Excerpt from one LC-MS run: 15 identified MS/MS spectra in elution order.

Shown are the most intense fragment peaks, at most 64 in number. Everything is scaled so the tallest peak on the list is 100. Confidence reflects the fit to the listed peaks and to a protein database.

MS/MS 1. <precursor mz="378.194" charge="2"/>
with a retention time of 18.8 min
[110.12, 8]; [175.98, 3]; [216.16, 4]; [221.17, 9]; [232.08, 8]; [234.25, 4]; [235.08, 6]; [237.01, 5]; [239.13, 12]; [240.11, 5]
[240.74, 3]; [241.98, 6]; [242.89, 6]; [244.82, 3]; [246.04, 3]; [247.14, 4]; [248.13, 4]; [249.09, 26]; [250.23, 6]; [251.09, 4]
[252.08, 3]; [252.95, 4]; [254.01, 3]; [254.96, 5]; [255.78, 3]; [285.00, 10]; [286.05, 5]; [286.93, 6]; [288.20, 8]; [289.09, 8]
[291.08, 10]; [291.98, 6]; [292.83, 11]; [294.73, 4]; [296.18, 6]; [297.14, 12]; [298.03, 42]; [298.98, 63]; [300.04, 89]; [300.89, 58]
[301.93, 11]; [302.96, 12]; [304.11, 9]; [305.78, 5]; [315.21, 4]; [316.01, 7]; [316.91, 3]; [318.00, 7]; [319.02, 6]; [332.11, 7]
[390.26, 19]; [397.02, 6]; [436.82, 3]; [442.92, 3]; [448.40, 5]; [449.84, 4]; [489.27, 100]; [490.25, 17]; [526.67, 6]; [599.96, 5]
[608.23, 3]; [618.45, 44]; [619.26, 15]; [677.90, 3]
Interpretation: HEVASGR, high, 99%
PTMs: none | Calculated monoisotopic mass: 754.3722 Da | Backbone bonds with an ion: 4 of 6
Marked peaks:
232.08: y_2
239.13: a_2
249.09: b_2-18
390.26: y_4
489.27: y_5
490.25: y_5 M+1
618.45: y_6
619.26: y_6 M+1

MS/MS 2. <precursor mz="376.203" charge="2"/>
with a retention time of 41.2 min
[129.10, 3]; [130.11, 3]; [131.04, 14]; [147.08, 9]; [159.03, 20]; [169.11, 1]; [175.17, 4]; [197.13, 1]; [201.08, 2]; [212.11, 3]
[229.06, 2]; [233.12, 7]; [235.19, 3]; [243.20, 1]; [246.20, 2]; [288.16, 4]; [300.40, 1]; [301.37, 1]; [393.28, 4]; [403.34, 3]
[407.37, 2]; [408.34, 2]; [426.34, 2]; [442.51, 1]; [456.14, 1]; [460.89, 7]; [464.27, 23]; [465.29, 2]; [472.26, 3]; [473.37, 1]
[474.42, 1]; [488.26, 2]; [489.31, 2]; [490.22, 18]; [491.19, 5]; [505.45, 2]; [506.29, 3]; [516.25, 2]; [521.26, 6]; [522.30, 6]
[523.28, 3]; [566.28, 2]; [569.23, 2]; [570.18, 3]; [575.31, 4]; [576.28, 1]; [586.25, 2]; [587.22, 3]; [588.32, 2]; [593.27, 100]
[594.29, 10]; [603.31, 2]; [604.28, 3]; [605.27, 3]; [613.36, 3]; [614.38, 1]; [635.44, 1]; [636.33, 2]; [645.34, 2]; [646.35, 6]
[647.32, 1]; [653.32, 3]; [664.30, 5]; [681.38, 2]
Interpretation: SAEAFVK, high, 99%
PTMs: none | Calculated monoisotopic mass: 750.3912 Da | Backbone bonds with an ion: 6 of 6
Marked peaks:
129.10: y_1-18
130.11: y_1-17
131.04: a_2
147.08: y_1
159.03: b_2
288.16: b_3
393.28: y_3
464.27: y_4
465.29: y_4 M+1
488.26: b_5-18
506.29: b_5
575.31: y_5-18
587.22: b_6-18
588.32: b_6-18 M+1
593.27: y_5
594.29: y_5 M+1
605.27: b_6
646.35: y_6-18
664.30: y_6

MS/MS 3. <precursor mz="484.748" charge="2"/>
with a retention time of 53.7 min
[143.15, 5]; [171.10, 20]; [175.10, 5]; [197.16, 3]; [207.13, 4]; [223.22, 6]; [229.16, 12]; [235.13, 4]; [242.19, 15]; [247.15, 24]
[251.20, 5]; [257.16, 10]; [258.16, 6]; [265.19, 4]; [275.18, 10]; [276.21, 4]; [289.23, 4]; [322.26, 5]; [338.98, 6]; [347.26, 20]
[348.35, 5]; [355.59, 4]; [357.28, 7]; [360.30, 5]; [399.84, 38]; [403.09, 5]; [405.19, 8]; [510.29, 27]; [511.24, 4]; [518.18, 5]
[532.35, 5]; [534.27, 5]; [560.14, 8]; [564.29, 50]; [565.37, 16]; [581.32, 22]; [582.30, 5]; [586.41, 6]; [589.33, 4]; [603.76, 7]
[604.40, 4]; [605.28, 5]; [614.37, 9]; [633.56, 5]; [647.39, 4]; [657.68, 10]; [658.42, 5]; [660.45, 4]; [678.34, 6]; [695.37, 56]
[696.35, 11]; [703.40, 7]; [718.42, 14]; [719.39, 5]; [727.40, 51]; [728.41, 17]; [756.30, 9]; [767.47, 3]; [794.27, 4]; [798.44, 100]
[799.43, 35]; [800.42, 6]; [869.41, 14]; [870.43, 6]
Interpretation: VAAYEIM[+15.9949]R, high, 99%
PTMs: oxidation on M7 | Calculated monoisotopic mass: 967.4797 Da | Backbone bonds with an ion: 7 of 7
Marked peaks:
143.15: a_2
171.10: b_2
175.10: y_1
242.19: b_3
322.26: y_2
399.84: y_6^2
405.19: b_4
534.27: b_5
564.29: y_4
565.37: y_4 M+1
647.39: b_6
727.40: y_5
728.41: y_5 M+1
798.44: y_6
799.43: y_6 M+1
869.41: y_7
870.43: y_7 M+1

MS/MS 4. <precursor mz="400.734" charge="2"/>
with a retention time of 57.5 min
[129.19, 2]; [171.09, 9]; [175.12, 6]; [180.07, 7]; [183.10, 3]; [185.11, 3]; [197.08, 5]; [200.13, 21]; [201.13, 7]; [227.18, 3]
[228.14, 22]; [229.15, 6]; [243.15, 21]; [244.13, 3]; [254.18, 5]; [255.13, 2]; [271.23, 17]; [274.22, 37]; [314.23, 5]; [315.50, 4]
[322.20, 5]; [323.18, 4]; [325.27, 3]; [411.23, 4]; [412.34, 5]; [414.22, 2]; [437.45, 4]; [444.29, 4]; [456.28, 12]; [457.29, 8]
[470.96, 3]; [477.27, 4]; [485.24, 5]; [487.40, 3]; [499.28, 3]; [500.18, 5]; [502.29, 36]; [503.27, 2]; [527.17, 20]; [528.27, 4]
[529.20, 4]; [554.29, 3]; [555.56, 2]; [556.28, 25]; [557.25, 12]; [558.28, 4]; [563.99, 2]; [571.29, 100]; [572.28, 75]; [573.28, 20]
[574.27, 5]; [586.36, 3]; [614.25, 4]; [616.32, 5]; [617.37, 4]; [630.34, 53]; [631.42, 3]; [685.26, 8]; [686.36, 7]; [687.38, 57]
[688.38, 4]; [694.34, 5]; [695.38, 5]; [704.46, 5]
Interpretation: IGGALDVR, high, 99%
PTMs: none | Calculated monoisotopic mass: 799.4552 Da | Backbone bonds with an ion: 7 of 7
Marked peaks:
171.09: b_2
175.12: y_1
200.13: a_3
228.14: b_3
274.22: y_2
412.34: b_5
485.24: y_4-17
499.28: a_6
502.29: y_4
503.27: y_4 M+1
527.17: b_6
528.27: b_6 M+1
556.28: y_5-17
557.25: y_5-17 M+1
573.28: y_5
574.27: y_5 M+1
630.34: y_6
631.42: y_6 M+1
687.38: y_7
688.38: y_7 M+1

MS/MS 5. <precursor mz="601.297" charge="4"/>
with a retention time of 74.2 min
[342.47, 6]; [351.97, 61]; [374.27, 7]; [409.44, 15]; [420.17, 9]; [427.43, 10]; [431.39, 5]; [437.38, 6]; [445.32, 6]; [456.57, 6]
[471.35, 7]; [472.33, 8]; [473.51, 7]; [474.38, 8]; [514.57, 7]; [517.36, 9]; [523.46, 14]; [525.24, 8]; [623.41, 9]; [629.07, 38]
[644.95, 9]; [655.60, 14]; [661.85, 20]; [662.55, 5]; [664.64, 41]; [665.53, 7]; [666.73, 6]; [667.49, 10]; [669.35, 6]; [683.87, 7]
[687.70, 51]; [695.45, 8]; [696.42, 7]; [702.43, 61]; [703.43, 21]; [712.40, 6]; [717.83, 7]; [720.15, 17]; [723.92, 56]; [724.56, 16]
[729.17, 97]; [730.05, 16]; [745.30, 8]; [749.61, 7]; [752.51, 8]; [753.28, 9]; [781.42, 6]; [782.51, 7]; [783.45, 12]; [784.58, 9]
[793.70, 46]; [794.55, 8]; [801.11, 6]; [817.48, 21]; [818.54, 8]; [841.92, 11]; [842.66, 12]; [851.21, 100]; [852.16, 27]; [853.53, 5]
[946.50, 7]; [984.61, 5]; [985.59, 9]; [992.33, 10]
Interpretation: IRDVVETTRGEAEEDPNAWSK, high, 99%
PTMs: none | Calculated monoisotopic mass: 2401.1510 Da | Backbone bonds with an ion: 8 of 20
Marked peaks:
351.97: y_6^2
409.44: y_7^2
420.17: y_3
629.07: b_11^2
661.85: b_18^3
664.64: b_12^2
695.45: b_6-17
702.43: y_6
703.43: y_6 M+1
712.40: b_6
723.92: b_19^3
729.17: b_13^2
793.70: b_14^2
817.48: y_7
818.54: y_7 M+1
841.92: b_15-18^2
851.21: b_15^2
946.50: y_8
992.33: b_18^2

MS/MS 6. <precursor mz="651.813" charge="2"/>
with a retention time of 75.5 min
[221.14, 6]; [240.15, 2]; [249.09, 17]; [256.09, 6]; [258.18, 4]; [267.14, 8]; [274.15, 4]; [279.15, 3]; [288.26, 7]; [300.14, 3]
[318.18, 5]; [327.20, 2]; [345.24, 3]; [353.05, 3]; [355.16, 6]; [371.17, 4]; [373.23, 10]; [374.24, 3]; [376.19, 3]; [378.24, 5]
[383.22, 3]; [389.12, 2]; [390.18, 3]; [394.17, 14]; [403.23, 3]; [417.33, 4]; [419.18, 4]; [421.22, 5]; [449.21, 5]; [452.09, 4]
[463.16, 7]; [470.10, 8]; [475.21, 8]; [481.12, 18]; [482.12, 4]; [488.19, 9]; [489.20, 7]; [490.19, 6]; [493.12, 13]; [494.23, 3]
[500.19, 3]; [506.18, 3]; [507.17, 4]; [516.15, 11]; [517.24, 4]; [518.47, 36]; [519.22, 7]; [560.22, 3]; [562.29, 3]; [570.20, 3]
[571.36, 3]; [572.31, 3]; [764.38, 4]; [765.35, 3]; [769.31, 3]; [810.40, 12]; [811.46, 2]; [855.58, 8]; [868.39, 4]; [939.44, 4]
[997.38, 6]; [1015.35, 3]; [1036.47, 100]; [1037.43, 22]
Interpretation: EHPEYMVELR, high, 99%
PTMs: none | Calculated monoisotopic mass: 1301.6074 Da | Backbone bonds with an ion: 6 of 9
Marked peaks:
249.09: b_2-18
267.14: b_2
288.26: y_2
394.17: b_6^2
417.33: y_3
470.10: y_7^2
475.21: b_4-18
493.12: b_4
494.23: b_4 M+1
516.15: y_4
517.24: y_4 M+1
518.47: y_8^2
769.31: b_6-18
810.40: y_6
811.46: y_6 M+1
868.39: b_7-18
939.44: y_7
997.38: b_8-18
1015.35: b_8
1036.47: y_8
1037.43: y_8 M+1

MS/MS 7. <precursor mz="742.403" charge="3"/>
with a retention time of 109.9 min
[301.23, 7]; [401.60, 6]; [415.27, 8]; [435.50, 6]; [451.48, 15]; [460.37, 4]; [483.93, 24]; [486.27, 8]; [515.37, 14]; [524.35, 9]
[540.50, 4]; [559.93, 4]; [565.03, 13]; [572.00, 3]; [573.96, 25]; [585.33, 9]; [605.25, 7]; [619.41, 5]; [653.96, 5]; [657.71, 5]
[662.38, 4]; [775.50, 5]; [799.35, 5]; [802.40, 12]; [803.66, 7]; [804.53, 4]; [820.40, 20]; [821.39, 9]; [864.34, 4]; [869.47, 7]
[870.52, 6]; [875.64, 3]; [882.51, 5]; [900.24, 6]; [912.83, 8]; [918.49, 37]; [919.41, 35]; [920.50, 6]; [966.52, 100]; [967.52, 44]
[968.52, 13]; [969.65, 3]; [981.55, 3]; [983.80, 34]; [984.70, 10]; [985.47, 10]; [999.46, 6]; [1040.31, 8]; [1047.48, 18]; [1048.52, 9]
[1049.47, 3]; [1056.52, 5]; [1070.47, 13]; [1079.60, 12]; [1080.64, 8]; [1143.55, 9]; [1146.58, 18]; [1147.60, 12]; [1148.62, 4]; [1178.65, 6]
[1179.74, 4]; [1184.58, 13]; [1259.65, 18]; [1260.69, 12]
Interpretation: RGDYLGGTVQVIPHITEEIK, high, 99%
PTMs: none | Calculated monoisotopic mass: 2224.1852 Da | Backbone bonds with an ion: 11 of 19
Marked peaks:
460.37: b_9^2
483.93: y_8^2
515.37: b_10-18^2
524.35: b_10^2
540.50: y_9^2
565.03: b_11-18^2
573.96: b_11^2
605.25: b_5
619.41: y_5
653.96: y_11^2
662.38: b_6
820.40: b_8
821.39: b_8 M+1
869.47: y_7
918.49: b_17^2
966.52: y_8
967.52: y_8 M+1
983.80: b_18^2
1047.48: b_10
1048.52: b_10 M+1
1079.60: y_9
1080.64: y_9 M+1
1146.58: b_11
1147.60: b_11 M+1
1178.65: y_10
1179.74: y_10 M+1
1259.65: b_12
1260.69: b_12 M+1

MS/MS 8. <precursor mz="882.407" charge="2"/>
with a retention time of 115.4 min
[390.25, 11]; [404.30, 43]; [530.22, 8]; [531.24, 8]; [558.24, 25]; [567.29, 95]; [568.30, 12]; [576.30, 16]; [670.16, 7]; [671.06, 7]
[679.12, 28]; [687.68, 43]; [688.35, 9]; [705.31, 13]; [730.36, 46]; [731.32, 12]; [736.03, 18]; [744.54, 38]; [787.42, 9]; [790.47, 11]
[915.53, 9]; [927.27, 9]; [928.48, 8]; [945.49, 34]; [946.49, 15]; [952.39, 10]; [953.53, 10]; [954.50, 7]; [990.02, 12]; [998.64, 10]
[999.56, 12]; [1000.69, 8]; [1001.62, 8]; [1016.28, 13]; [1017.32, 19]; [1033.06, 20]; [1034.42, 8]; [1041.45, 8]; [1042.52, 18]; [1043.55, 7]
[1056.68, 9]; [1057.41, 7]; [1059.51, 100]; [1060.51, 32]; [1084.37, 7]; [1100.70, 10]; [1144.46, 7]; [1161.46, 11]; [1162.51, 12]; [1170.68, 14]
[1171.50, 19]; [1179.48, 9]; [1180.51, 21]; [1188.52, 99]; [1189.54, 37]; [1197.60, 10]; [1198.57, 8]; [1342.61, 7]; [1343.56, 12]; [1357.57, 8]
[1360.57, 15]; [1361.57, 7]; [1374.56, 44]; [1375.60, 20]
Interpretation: EFLWENNTYYTQR, high, 99%
PTMs: none | Calculated monoisotopic mass: 1762.7951 Da | Backbone bonds with an ion: 8 of 12
Marked peaks:
390.25: b_3
404.30: y_3
530.22: y_8^2
558.24: b_4-18
567.29: y_4
568.30: y_4 M+1
576.30: b_4
687.68: y_10^2
705.31: b_5
730.36: y_5
731.32: y_5 M+1
744.54: y_11^2
945.49: y_7
946.49: y_7 M+1
1034.42: b_8
1041.45: y_8-18
1059.51: y_8
1060.51: y_8 M+1
1171.50: y_9-17
1179.48: b_9-18
1180.51: b_9-17
1188.52: y_9
1189.54: y_9 M+1
1197.60: b_9
1198.57: b_9 M+1
1342.61: b_10-18
1343.56: b_10-17
1357.57: y_10-17
1360.57: b_10
1361.57: b_10 M+1
1374.56: y_10
1375.60: y_10 M+1

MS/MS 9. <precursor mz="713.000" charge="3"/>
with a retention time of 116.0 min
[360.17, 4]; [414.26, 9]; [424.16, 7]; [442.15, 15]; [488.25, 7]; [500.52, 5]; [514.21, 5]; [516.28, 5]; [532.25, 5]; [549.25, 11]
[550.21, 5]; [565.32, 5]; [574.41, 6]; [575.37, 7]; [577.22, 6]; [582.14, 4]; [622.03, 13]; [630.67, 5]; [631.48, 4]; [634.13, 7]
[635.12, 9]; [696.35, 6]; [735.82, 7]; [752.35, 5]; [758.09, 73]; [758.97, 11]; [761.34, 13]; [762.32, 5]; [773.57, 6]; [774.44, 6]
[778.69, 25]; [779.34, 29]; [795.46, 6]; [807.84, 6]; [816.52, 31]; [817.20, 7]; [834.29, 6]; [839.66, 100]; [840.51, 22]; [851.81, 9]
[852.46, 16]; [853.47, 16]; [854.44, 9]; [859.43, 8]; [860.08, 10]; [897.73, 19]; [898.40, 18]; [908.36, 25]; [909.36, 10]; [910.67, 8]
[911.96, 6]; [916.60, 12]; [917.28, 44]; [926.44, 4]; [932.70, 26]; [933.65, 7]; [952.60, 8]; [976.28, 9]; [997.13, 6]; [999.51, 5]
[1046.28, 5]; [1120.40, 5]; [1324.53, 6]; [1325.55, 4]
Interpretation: EGSWYRFPDM[+15.9949]GVFTEATK, high, 99%
PTMs: oxidation on M10 | Calculated monoisotopic mass: 2135.9622 Da | Backbone bonds with an ion: 11 of 17
Marked peaks:
442.15: b_4-18
500.52: y_9^2
532.25: y_5-17
549.25: y_5
550.21: y_5 M+1
622.03: y_15^3
696.35: y_6
758.09: y_13^2
761.34: b_6-18
779.34: b_6
795.46: y_7
839.66: y_14^2
852.46: y_8
898.40: a_7
908.36: b_7-18
909.36: b_7-18 M+1
926.44: b_7
932.70: y_15^2
976.28: y_16^2
999.51: y_9
1324.53: b_11-18

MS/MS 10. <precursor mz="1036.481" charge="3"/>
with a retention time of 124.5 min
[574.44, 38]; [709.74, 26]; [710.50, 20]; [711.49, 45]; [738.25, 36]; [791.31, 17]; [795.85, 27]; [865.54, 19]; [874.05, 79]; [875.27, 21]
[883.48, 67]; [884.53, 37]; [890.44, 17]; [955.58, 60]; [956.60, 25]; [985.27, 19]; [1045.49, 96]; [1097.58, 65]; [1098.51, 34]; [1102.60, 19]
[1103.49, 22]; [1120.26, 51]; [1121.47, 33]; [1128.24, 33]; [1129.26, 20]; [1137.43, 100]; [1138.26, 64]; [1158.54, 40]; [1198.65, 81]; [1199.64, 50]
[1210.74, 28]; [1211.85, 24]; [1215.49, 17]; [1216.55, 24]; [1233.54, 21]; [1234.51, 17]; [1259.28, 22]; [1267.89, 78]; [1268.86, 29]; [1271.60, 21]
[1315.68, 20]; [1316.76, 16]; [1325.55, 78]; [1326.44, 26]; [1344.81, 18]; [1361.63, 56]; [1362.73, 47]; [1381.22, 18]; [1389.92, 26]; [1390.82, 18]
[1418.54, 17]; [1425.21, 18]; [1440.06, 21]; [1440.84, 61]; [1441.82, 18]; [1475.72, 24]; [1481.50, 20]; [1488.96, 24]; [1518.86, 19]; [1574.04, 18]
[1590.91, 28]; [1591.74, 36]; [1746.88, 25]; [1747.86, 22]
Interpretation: MPTEDNFGEVLQGVDNYTVDGDHLSLNK, high, 99%
PTMs: none | Calculated monoisotopic mass: 3106.4190 Da | Backbone bonds with an ion: 17 of 27
Marked peaks:
574.44: y_5
711.49: y_6
795.85: y_14^2
874.05: y_16^2 or b_16^2
883.48: y_8
884.53: y_8 M+1
955.58: b_17^2
1097.58: y_10
1098.51: y_10 M+1
1102.60: b_10-18
1103.49: b_10-17
1120.26: b_10
1137.43: y_21^2
1198.65: y_11
1199.64: y_11 M+1
1210.74: y_22^2
1215.49: b_11-18
1216.55: b_11-17
1233.54: b_11
1234.51: b_11 M+1
1267.89: y_23^2 or b_23^2
1325.55: y_24^2
1361.63: y_12 or b_12
1389.92: y_25^2
1418.54: b_13
1440.06: y_26^2
1475.72: y_13
1481.50: b_27^2
1488.96: y_27^2
1590.91: y_14
1746.88: y_16 or b_16

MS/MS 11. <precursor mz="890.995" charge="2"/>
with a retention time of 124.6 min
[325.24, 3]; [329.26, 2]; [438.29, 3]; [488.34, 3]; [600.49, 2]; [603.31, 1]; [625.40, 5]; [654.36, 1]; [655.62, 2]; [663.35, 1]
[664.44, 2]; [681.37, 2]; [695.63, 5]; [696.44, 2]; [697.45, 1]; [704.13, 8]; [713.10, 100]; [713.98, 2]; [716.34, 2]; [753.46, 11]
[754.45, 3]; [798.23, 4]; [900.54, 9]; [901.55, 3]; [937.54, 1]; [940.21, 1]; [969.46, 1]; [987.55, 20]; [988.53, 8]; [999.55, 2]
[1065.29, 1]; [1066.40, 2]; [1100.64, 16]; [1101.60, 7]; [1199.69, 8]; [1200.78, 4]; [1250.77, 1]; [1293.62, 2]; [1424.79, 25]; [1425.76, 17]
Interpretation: DAGIPQVLSFGAHSLLR, high, 99%
PTMs: none | Calculated monoisotopic mass: 1779.9632 Da | Backbone bonds with an ion: 10 of 16
Marked peaks:
488.34: y_4
625.40: y_5
663.35: b_7-18
681.37: b_7
696.44: y_6
697.45: y_6 M+1
704.13: y_13-18^2
713.10: y_13^2
753.46: y_7
754.45: y_7 M+1
798.23: y_15^2
900.54: y_8
901.55: y_8 M+1
987.55: y_9
988.53: y_9 M+1
1100.64: y_10
1101.60: y_10 M+1
1199.69: y_11
1200.78: y_11 M+1
1424.79: y_13
1425.76: y_13 M+1

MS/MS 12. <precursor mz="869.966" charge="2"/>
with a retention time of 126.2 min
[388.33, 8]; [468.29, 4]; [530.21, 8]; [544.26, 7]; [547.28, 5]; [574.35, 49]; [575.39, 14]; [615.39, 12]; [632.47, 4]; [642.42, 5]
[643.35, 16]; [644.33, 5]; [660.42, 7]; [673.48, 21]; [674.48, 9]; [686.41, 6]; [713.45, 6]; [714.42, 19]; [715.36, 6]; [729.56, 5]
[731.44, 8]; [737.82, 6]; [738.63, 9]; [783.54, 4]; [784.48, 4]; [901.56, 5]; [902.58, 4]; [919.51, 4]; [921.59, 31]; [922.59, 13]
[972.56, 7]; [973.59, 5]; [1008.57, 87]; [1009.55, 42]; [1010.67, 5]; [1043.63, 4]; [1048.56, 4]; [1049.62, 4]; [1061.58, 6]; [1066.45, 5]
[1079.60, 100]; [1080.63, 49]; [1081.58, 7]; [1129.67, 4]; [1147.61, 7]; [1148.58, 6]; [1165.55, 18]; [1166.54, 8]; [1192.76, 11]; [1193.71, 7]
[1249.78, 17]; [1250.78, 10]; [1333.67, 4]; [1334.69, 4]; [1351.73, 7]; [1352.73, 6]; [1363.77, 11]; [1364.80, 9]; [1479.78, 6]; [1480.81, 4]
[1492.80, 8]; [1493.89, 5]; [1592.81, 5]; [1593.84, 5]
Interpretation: FVENGLASTFVWQLK, high, 99%
PTMs: none | Calculated monoisotopic mass: 1737.9090 Da | Backbone bonds with an ion: 13 of 14
Marked peaks:
388.33: y_3
530.21: b_5-17
547.28: b_5
574.35: y_4
575.39: y_4 M+1
632.47: a_6
642.42: b_6-18
643.35: b_6-17
644.33: b_6-17 M+1
660.42: b_6
673.48: y_5
674.48: y_5 M+1
713.45: b_7-18
714.42: b_7-17
715.36: b_7-17 M+1
731.44: b_7
901.56: b_9-18
919.51: b_9
921.59: y_7
922.59: y_7 M+1
1008.57: y_8
1009.55: y_8 M+1
1048.56: b_10-18
1049.62: b_10-17
1061.58: y_9-18
1066.45: b_10
1079.60: y_9
1080.63: y_9 M+1
1147.61: b_11-18
1165.55: b_11
1166.54: b_11 M+1
1192.76: y_10
1193.71: y_10 M+1
1249.78: y_11
1250.78: y_11 M+1
1333.67: b_12-18
1351.73: b_12
1352.73: b_12 M+1
1363.77: y_12
1364.80: y_12 M+1
1479.78: b_13
1480.81: b_13 M+1
1492.80: y_13
1493.89: y_13 M+1
1592.81: b_14
1593.84: b_14 M+1

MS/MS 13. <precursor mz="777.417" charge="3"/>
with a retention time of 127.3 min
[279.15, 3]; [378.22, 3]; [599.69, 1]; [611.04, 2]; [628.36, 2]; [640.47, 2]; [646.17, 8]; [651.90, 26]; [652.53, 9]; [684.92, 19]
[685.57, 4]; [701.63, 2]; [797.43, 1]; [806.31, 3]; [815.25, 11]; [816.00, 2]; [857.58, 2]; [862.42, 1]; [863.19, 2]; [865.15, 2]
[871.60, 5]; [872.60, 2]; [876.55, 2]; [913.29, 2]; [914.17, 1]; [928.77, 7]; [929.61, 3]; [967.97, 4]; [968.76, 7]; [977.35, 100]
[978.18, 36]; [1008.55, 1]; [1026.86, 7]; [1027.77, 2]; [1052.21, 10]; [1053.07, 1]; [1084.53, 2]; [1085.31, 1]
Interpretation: YDVPNLFNFLLHTPEGGLRK, fairly high, 90%
PTMs: none | Calculated monoisotopic mass: 2329.2219 Da | Backbone bonds with an ion: 5 of 19
Marked peaks:
279.15: b_2
378.22: b_3
646.17: y_17-17^3 or y_17-18^3
651.90: y_17^3
815.25: y_14^2
871.60: y_15^2
928.77: y_16^2
977.35: y_17^2
1026.86: y_18^2

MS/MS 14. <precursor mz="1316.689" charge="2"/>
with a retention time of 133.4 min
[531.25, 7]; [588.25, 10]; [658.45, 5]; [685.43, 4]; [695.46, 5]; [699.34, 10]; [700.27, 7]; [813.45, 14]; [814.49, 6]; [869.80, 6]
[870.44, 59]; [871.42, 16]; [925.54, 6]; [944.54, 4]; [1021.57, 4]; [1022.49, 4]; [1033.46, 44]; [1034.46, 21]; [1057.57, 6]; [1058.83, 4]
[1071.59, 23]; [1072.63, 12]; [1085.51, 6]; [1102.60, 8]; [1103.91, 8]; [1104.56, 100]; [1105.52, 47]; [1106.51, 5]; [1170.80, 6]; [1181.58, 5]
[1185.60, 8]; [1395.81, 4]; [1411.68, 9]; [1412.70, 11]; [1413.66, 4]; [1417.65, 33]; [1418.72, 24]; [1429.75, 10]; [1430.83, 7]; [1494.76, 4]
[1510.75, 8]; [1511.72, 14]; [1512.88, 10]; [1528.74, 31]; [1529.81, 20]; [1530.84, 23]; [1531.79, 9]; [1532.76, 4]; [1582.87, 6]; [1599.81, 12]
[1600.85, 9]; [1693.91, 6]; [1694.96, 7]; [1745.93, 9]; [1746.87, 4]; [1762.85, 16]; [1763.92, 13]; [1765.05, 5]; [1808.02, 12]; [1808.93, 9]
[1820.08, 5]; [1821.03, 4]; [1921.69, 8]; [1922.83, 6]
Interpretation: LAANQDVLNYLTLVAYGPQGPSEAK, high, 99%
PTMs: none | Calculated monoisotopic mass: 2631.3544 Da | Backbone bonds with an ion: 11 of 24
Marked peaks:
531.25: y_5
588.25: y_6
695.46: b_7-17
699.34: y_7-17
813.45: y_8
814.49: y_8 M+1
870.44: y_9
871.42: y_9 M+1
1033.46: y_10
1034.46: y_10 M+1
1085.51: b_10-17
1102.60: b_10
1104.56: y_11
1105.52: y_11 M+1
1185.60: y_12-18
1411.68: b_13-18
1412.70: b_13-17
1413.66: b_13-17 M+1
1417.65: y_14
1418.72: y_14 M+1
1429.75: b_13
1430.83: b_13 M+1
1510.75: b_14-18
1511.72: b_14-17
1512.88: b_14-17 M+1
1528.74: b_14
1529.81: b_14 M+1
1530.84: y_15
1531.79: y_15 M+1
1582.87: b_15-17
1599.81: b_15
1600.85: b_15 M+1
1693.91: y_16
1694.96: y_16 M+1
1745.93: b_16-17
1746.87: b_16-17 M+1
1762.85: b_16
1763.92: b_16 M+1
1808.02: y_17
1808.93: y_17 M+1
1820.08: b_17
1821.03: b_17 M+1

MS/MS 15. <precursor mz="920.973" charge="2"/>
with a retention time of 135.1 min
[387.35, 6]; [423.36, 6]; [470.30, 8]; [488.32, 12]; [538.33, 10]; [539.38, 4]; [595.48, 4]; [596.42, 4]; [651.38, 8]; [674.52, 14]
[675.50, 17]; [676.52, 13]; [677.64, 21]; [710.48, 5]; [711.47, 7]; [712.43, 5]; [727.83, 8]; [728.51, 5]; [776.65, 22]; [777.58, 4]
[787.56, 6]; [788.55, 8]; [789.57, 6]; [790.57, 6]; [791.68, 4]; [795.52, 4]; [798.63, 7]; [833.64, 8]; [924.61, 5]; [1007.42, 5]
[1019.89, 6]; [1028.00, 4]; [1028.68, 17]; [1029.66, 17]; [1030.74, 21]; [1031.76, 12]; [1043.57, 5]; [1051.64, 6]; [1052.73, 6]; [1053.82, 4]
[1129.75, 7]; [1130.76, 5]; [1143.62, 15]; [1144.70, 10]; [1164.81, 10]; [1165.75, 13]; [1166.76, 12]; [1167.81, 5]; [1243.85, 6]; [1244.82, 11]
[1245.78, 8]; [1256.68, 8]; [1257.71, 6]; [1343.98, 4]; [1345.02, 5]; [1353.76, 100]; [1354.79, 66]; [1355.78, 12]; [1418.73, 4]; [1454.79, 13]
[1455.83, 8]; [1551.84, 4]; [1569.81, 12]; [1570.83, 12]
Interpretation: TGIDTPLDETFLDYLK, fairly high, 90%
PTMs: none | Calculated monoisotopic mass: 1839.9142 Da | Backbone bonds with an ion: 10 of 15
Marked peaks:
387.35: b_4
423.36: y_3
470.30: b_5-18
488.32: b_5
538.33: y_4
539.38: y_4 M+1
651.38: y_5
677.64: y_11^2
727.83: y_12^2
776.65: y_13-18^2
795.52: b_8-18
798.63: y_6
924.61: b_9-18
1028.68: y_8
1043.57: b_10
1143.62: y_9
1144.70: y_9 M+1
1256.68: y_10
1257.71: y_10 M+1
1353.76: y_11
1354.79: y_11 M+1
1418.73: b_13
1454.79: y_12
1455.83: y_12 M+1
1551.84: y_13-18
1569.81: y_13
1570.83: y_13 M+1

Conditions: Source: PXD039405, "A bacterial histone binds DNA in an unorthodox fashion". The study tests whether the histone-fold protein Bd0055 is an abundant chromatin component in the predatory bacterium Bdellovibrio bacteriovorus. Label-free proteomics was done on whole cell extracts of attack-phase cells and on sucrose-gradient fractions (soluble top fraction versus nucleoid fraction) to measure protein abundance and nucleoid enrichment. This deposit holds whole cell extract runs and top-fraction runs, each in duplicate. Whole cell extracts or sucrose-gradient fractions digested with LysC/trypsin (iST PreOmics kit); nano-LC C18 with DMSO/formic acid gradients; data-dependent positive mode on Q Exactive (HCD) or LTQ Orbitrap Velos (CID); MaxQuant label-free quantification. Recorded for this sample: organism: Bdellovibrio bacteriovorus; material: cells; extract: sucrose gradient top fraction (soluble cytosolic proteins); method: LTQ Orbitrap Velos, CID, 120 min stepped gradient. Digestion: trypsin. Fragmentation | CID. The fragment scans are low resolution (about ±0.5 m/z).